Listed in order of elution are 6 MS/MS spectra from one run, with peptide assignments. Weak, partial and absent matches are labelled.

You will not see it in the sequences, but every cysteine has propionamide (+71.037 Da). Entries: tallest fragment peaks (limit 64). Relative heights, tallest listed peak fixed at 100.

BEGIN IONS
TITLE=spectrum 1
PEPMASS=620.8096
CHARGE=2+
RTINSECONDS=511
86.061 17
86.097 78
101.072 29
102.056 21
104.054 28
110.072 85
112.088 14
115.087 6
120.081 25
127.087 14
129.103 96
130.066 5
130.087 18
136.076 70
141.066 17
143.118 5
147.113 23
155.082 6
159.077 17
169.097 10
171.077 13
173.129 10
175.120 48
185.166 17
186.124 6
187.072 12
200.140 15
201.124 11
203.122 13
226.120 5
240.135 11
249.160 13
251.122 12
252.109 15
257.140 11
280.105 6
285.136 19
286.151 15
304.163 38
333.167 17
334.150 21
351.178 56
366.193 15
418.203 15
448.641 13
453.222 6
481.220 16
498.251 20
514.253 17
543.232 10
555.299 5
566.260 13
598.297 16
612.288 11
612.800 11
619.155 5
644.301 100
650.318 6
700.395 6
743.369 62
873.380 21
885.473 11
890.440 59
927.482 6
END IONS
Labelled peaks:
175.120: y1 +R
418.203: y4 +AGS[+27.9949]
644.301: y6 +PE
743.369: y7 +V
890.440: y8 +F
514.253: y9++ +H
351.178: b3 +VNH
498.251: b4 +F
333.167: b3-H2O
334.150: b3-NH3
481.220: b4-NH3
186.124: a2
102.056: imm E
110.072: imm H
112.088: imm R-NH3
120.081: imm F
Top hit: VNHFVPEAGS[+27.9949]R - good
Calculated monoisotopic mass: 1239.5996 Da | Bond coverage: 6 of 10 | Residues whose order the peaks leave open: V1-N2, P6-E7, A8-S10

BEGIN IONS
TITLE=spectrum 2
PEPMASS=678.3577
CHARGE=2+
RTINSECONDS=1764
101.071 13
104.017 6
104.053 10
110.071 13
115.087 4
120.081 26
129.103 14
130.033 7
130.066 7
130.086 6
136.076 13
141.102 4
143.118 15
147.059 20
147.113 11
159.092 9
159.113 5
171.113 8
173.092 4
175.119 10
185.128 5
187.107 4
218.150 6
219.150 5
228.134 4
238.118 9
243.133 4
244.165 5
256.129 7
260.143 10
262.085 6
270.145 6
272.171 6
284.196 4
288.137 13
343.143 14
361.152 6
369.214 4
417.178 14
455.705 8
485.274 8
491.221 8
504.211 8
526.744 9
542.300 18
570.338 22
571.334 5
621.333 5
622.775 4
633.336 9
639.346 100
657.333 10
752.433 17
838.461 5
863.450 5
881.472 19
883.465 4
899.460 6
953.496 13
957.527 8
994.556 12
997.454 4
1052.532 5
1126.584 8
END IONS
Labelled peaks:
147.113: y1 +K
244.165: y2 +P
485.274: y5 +PSG
639.346: y7 +PG
752.433: y8 +I
881.472: y9 +E
994.556: y10 +L
187.107: b2 +VS
361.152: b3 +C
129.103: y1-H2O
130.086: y1-NH3
621.333: y7-H2O
343.143: b3-H2O
159.113: a2
417.178: internal CLE
504.211: internal SCLE
Top hit: VSCLEIPGPSGPK as its M+1 isotope - firm
Calculated monoisotopic mass: 1353.6962 Da | Bond coverage: 8 of 12 | Residues whose order the peaks leave open: V1-S2, P7-G8, P9-G11

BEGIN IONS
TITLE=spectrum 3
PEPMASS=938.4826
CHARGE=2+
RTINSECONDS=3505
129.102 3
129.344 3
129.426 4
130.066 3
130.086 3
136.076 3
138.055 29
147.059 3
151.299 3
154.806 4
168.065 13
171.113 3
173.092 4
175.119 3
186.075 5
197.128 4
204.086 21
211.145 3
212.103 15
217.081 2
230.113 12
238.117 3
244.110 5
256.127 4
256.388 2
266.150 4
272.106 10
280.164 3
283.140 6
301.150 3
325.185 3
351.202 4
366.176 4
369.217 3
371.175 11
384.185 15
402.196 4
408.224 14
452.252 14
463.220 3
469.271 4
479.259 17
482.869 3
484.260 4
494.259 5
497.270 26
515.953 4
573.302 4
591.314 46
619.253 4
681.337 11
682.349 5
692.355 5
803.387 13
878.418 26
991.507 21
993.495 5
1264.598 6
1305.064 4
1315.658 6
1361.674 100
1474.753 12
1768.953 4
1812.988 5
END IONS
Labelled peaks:
494.259: y4
591.314: y5 +P
692.355: y6 +T
878.418: y8 +GT[+27.9949]
991.507: y9 +L
1361.674: y12 +PCV
681.337: y12++
1474.753: y13 +L
230.113: b3 +GAT
301.150: b4 +A
402.196: b5 +T
129.102: y1-H2O
130.086: y1-NH3
573.302: y5-H2O
803.387: y7-H2O
212.103: b3-H2O
283.140: b4-H2O
384.185: b5-H2O
497.270: b6-H2O
171.113: internal LG
173.092: internal AT
211.145: internal LP
244.110: internal PC-CO
272.106: internal PC
371.175: internal PCV
484.260: internal LPCV
136.076: imm Y
Top hit: GATATLPCVLGT[+27.9949]TPPSYK - good
Calculated monoisotopic mass: 1874.9448 Da | Bond coverage: 9 of 17 | Residues whose order the peaks leave open: G1-T3, P7-V9, G11-T12, P15-K18

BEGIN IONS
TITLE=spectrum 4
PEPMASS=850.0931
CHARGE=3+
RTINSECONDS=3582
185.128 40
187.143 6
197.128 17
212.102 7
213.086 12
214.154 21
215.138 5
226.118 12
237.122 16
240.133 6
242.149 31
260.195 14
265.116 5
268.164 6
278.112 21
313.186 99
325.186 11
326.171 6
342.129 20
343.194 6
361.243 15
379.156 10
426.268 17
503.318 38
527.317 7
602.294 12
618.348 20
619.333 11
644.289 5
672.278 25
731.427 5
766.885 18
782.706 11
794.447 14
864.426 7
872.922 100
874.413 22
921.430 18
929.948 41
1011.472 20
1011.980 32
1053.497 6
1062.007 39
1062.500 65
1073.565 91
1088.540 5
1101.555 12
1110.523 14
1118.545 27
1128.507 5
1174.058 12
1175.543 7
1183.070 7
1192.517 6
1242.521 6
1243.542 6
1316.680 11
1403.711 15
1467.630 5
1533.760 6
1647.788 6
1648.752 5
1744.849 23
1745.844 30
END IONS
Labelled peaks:
260.195: y2 +LK
361.243: y3 +T
503.318: y5 +AA
618.348: y6 +D
731.427: y7 +I
1073.565: y10 +PNM
1316.680: y12 +S[+27.9949]K
1403.711: y13 +S
766.885: y14++ +E
1647.788: y15 +D
1744.849: y16 +P
872.922: y16++
929.948: y17++ +N
1011.472: y18++ +Y
1062.007: y19++ +T
1118.545: y20++ +L
185.128: b2 +AI
313.186: b3 +Q
426.268: b4 +L
527.317: b5 +T
864.426: y16-NH3++
921.430: y17-NH3++
1053.497: y19-NH3++
1174.058: y21-NH3++
1128.507: b10-NH3
187.143: internal LT-CO
197.128: internal LT-H2O
212.102: internal NP
213.086: internal PD
214.154: internal IQ-CO
215.138: internal LT
237.122: internal TY-CO
242.149: internal IQ
265.116: internal TY
278.112: internal YN
325.186: internal QLT-H2O
342.129: internal PDE
343.194: internal QLT
672.278: internal PDESS[+27.9949]K
1011.980: y18++ M+1
1062.500: y19++ M+1
1745.844: y16 M+1
Top hit: AIQLTYNPDESS[+27.9949]KPNMIDAATLK - fair; alternatively AIQLTYNPDES[+27.9949]SKPNMIDAATLK - speculative
The site of the modification is ambiguous.

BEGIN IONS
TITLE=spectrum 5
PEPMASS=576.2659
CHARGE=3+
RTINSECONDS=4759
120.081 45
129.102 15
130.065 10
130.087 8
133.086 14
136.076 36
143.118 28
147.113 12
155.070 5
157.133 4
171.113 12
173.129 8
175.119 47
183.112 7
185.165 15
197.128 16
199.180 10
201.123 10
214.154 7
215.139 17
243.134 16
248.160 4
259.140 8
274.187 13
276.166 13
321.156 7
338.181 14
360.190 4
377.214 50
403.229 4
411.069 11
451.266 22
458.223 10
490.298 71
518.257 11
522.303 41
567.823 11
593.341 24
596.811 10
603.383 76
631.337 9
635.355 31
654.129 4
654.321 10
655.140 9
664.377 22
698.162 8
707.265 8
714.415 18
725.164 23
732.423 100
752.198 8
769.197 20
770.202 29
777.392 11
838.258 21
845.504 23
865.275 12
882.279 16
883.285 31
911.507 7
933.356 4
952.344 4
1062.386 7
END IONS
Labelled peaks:
175.119: y1 +R
276.166: y2 +T
377.214: y3 +T
490.298: y4 +L
603.383: y5 +I
732.423: y6 +E
845.504: y7 +I
698.162: b7
769.197: b8 +A
882.279: b9 +L
259.140: y2-NH3
360.190: y3-NH3
714.415: y6-H2O
Top hit: GAGTNEDALIEILTTR and an iron(III) ion in place of three protons (+52.911 Da), position not fixed by the fragments - good

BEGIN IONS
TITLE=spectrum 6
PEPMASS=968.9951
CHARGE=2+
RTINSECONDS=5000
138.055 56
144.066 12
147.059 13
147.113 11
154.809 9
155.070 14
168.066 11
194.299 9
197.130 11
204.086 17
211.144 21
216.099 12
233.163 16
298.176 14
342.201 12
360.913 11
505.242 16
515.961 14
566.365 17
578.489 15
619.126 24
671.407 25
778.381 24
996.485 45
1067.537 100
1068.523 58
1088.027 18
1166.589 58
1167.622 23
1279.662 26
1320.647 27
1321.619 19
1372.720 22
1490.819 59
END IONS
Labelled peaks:
778.381: y7
996.485: y9 +AF
1166.589: y11 +VA
1279.662: y12 +L
298.176: internal SPL
Top hit: TN[+0.9840]GSSPLLVAAFGACSLTR - good
Calculated monoisotopic mass: 1935.9724 Da | Bond coverage: 4 of 18 | Residues whose order the peaks leave open: T1-L7, V9-A10, A11-F12, G13-R19

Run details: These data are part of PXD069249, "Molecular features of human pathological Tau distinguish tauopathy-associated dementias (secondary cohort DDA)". Organism: Homo sapiens. Recorded for this sample: material: brain tissue, Brodmann area 39; extract: sarkosyl-insoluble fraction; clinical group: progressive supranuclear palsy. The enzyme used for digestion was trypsin. How were the spectra acquired? On Q Exactive HF, using HCD.